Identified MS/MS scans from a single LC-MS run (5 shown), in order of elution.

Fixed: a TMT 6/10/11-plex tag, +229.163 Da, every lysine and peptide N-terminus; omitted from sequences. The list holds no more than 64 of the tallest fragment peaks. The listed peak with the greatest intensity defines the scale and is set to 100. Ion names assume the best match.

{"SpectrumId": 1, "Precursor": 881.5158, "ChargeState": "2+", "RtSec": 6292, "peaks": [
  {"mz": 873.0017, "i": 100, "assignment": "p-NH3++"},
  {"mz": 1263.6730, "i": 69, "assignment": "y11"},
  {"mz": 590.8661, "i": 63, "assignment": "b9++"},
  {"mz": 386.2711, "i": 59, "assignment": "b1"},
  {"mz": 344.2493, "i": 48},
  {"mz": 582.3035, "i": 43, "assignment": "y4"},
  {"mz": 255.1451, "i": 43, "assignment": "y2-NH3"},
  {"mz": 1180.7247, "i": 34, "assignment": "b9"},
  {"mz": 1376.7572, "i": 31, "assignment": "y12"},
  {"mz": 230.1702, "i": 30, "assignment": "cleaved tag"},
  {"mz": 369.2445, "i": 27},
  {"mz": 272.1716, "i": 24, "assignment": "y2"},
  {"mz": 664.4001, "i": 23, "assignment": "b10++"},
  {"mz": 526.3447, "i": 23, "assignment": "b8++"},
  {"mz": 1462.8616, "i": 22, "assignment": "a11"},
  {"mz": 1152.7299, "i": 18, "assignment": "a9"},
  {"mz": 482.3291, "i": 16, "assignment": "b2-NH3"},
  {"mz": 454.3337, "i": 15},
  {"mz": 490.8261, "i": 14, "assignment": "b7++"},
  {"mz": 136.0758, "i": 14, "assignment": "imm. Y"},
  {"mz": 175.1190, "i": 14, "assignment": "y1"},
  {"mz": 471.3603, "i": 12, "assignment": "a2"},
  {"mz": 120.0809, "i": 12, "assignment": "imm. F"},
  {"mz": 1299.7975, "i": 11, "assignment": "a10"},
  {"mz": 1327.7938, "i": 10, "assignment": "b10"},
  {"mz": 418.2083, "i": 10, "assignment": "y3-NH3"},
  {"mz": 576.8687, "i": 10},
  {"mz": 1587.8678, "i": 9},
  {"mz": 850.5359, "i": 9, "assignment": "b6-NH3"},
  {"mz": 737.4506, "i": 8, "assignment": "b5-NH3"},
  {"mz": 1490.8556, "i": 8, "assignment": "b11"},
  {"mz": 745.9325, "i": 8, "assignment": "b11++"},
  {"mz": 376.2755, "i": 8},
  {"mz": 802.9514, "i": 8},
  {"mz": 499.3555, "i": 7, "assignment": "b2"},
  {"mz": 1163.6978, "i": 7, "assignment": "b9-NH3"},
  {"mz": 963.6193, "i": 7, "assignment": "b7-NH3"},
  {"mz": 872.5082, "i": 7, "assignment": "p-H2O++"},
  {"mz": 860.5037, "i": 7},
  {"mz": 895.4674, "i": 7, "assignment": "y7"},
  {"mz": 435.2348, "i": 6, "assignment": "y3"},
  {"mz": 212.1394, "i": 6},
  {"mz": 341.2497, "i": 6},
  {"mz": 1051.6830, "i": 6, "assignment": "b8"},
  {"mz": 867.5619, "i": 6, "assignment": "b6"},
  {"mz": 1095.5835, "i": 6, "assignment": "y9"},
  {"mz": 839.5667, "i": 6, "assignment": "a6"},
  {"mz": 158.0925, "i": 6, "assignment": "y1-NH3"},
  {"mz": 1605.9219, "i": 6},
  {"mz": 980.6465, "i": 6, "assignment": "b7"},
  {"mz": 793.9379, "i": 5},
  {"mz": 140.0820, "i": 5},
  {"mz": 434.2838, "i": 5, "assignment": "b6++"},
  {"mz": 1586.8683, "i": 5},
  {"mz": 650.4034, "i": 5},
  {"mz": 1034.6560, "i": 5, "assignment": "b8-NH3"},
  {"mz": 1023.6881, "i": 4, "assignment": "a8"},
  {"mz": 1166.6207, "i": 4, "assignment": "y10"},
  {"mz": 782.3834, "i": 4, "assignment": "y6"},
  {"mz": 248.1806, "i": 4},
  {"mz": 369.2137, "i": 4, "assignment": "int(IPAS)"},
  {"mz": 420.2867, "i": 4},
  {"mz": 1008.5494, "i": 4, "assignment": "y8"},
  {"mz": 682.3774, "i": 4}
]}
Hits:
- RIPASILAEFYPR (near certain, 99%)
Cleavages seen: 12 of 12; Precursor neutral mass: 1761.017 Da

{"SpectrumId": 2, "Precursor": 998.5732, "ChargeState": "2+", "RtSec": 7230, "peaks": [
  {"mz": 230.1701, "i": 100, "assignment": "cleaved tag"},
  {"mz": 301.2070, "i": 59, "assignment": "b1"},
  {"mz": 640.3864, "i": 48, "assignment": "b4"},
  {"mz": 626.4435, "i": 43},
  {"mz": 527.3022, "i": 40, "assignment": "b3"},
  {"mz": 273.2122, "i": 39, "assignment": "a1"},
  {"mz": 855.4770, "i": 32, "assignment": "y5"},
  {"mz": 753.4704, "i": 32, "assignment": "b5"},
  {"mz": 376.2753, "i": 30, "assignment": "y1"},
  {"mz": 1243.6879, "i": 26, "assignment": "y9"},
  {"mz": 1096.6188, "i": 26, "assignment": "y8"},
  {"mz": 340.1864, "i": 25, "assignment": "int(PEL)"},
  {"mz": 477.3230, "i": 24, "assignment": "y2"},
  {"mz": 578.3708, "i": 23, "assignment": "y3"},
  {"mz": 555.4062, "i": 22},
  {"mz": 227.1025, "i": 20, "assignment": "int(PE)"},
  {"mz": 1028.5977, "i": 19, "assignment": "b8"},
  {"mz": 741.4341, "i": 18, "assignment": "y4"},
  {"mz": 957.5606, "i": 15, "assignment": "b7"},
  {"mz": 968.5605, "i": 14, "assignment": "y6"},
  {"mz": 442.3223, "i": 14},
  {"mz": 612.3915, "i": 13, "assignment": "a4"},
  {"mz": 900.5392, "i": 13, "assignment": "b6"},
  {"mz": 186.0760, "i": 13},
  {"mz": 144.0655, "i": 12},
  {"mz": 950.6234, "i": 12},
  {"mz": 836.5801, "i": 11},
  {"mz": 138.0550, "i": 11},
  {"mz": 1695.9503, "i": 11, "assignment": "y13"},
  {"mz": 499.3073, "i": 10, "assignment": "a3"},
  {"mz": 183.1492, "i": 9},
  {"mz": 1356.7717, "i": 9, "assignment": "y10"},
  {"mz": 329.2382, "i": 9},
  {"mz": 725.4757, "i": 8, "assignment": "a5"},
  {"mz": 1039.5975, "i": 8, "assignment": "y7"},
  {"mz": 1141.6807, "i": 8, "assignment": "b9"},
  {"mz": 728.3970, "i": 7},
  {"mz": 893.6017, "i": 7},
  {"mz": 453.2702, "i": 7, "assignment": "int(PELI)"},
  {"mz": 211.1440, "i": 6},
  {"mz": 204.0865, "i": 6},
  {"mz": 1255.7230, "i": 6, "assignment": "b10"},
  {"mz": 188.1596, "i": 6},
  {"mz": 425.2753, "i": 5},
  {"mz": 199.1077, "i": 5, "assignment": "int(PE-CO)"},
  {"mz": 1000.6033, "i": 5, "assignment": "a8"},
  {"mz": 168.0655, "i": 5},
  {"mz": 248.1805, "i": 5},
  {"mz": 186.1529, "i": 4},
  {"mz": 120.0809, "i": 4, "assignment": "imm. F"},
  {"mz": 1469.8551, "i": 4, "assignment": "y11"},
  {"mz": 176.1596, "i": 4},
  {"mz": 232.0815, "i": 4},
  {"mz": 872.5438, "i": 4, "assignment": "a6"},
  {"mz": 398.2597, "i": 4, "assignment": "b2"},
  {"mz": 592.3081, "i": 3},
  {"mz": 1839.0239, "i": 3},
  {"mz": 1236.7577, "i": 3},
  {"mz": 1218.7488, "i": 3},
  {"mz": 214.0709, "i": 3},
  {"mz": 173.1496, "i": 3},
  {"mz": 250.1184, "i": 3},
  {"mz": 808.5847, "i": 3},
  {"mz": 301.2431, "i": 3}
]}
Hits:
- APELIFGAINYTTK (very likely, 90%)
Cleavages seen: 13 of 13; Precursor neutral mass: 1995.132 Da

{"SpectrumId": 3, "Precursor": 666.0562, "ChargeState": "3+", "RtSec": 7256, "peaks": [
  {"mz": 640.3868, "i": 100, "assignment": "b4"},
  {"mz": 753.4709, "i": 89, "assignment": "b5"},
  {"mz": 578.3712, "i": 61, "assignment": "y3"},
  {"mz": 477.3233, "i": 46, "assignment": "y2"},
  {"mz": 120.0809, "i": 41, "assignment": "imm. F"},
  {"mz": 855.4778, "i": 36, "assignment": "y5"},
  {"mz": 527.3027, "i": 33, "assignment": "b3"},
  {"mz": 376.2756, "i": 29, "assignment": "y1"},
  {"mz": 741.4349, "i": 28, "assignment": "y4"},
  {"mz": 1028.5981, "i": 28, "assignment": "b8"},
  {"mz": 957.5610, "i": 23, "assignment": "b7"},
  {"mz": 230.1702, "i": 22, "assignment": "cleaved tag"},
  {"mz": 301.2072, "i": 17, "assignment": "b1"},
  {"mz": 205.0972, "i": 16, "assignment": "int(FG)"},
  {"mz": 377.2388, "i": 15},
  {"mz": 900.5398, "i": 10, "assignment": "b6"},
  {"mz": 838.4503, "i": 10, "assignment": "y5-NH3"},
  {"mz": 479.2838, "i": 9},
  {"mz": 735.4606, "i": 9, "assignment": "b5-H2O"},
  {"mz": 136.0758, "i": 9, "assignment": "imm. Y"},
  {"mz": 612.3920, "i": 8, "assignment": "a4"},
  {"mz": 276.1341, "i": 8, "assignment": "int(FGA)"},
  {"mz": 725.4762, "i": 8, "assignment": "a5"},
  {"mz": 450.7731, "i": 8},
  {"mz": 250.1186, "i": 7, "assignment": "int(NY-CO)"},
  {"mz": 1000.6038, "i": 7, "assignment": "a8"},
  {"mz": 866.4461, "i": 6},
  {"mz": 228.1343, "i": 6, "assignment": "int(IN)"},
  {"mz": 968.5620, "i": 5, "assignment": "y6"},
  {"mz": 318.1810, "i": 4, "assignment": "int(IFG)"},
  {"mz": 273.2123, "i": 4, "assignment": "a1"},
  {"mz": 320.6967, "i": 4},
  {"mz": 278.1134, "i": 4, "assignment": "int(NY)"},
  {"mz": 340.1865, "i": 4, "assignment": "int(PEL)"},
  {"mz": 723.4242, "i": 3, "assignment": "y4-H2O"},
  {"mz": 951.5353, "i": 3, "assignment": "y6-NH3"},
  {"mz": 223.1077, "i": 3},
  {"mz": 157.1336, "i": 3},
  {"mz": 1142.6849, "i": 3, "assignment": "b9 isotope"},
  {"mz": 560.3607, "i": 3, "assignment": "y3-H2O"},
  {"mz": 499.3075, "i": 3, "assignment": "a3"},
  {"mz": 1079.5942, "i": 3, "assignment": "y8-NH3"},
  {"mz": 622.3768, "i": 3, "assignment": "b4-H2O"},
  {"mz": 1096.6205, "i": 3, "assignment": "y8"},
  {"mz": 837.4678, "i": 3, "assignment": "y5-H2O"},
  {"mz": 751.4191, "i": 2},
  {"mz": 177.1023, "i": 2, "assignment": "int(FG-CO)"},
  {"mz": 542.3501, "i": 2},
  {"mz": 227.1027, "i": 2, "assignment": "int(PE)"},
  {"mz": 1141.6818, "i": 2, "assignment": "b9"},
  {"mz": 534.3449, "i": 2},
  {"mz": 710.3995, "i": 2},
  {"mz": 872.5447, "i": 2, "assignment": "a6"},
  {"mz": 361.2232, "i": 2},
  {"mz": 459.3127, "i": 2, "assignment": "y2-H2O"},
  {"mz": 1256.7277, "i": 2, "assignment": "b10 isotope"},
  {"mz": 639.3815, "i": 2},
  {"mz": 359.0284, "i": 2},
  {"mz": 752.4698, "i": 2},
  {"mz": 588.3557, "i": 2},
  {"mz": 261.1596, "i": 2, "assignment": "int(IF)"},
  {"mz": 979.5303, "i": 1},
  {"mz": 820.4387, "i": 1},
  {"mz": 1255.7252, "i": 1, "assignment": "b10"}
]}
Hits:
- APELIFGAINYTTK (near certain, 99%)
Cleavages seen: 12 of 13; Precursor neutral mass: 1995.147 Da

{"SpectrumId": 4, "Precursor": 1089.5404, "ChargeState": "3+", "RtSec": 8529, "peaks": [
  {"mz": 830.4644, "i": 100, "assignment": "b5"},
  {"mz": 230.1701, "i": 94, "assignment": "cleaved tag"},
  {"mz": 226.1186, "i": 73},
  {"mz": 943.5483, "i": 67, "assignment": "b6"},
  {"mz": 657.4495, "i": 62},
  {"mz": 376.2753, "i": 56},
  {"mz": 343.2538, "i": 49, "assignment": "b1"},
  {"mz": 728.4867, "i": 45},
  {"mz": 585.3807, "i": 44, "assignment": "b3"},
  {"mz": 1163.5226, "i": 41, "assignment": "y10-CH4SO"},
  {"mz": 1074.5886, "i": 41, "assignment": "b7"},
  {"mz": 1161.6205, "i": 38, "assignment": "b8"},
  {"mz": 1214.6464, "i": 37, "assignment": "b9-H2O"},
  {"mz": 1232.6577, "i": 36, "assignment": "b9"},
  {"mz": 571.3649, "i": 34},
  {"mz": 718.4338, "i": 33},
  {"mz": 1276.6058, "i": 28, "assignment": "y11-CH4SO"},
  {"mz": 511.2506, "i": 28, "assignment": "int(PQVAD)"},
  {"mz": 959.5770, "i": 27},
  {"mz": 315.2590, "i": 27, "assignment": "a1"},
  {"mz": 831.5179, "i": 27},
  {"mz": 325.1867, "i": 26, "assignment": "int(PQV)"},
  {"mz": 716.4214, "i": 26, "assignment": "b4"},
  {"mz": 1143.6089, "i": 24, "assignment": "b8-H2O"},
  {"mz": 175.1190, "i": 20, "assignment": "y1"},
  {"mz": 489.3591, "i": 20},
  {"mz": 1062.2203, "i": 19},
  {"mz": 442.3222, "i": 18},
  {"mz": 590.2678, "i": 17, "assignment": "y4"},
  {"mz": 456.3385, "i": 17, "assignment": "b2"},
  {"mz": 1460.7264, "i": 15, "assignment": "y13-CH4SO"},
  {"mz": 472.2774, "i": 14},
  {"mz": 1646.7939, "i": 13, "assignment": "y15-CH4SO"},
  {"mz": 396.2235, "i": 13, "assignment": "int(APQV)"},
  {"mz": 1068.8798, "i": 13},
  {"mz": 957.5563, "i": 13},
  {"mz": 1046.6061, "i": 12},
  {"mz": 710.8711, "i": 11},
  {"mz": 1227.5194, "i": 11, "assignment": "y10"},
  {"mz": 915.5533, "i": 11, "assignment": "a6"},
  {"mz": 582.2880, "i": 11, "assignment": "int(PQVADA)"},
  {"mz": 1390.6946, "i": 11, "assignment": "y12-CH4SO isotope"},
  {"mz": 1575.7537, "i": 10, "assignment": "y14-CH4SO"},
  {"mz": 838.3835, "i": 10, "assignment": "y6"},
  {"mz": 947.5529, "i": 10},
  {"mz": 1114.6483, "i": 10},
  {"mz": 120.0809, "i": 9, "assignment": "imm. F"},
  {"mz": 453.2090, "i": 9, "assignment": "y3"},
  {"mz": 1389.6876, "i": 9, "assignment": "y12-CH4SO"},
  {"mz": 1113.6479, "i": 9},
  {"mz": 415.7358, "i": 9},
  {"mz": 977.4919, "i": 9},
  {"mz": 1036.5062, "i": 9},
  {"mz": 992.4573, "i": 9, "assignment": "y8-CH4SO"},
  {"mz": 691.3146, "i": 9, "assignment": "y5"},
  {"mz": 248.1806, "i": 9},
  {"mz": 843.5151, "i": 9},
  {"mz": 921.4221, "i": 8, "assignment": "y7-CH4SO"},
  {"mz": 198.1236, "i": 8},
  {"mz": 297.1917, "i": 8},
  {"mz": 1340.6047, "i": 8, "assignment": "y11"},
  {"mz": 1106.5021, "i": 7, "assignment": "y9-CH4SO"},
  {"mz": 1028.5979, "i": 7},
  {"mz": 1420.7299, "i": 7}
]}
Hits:
- LLEMNLMSAPQVADAILGNAM(+15.99)FTHYDR (near certain, 99%)
Cleavages seen: 16 of 26; Precursor neutral mass: 3265.599 Da

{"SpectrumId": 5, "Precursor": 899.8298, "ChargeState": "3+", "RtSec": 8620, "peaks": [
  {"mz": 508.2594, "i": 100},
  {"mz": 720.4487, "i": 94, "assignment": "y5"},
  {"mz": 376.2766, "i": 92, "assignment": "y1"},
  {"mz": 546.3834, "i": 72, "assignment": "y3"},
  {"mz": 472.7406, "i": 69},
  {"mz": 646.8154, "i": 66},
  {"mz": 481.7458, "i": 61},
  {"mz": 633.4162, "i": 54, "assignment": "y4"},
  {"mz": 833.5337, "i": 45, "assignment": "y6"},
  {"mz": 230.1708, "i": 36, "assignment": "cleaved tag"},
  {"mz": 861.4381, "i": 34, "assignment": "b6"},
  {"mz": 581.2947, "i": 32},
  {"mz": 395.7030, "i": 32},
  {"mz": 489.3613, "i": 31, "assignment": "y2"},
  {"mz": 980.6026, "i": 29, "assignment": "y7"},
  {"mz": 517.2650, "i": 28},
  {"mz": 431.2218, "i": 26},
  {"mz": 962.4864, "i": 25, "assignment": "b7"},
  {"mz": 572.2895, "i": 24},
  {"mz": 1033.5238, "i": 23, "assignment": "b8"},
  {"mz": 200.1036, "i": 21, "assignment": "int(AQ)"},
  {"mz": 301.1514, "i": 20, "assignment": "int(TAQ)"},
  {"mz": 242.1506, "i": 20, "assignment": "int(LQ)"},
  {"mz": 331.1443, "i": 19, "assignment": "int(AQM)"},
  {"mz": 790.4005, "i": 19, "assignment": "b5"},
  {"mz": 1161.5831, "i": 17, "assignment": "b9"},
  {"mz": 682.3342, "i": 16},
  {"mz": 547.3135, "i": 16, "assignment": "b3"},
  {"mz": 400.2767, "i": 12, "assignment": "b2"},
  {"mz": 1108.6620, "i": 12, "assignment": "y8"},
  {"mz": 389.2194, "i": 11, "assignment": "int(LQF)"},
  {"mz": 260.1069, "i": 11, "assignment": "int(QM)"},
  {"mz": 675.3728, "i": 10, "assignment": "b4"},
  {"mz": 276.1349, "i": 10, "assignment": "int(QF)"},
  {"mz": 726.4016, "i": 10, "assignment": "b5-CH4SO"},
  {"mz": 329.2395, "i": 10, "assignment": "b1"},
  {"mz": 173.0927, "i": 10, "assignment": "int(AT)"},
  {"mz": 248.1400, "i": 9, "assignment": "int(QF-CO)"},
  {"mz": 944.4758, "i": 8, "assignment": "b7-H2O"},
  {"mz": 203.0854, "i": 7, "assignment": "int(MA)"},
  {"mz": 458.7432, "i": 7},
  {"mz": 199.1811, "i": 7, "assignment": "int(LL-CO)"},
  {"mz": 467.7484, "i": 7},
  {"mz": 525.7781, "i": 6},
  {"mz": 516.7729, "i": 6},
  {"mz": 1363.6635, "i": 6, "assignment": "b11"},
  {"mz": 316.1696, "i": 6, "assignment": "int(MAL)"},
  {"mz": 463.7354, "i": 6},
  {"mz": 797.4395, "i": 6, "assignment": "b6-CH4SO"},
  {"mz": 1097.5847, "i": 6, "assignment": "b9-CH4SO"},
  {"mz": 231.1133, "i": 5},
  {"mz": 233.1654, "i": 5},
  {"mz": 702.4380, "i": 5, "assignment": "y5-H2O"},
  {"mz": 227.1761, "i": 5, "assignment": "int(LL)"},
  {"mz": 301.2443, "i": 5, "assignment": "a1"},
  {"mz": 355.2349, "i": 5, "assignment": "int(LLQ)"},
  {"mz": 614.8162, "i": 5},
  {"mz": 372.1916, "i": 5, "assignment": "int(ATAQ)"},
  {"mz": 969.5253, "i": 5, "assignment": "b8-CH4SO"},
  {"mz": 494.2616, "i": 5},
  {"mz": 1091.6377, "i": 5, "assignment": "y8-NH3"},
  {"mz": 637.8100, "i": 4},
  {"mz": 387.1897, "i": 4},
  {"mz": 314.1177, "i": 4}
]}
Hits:
- VAM(+15.99)QDATAQMALLQFISSGLK (near certain, 99%)
Cleavages seen: 18 of 20; Precursor neutral mass: 2696.468 Da

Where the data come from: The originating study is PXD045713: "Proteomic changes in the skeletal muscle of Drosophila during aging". Source organism: Drosophila melanogaster. The digesting enzyme was trypsin. The spectra come from Orbitrap Fusion, and fragmentation was by HCD.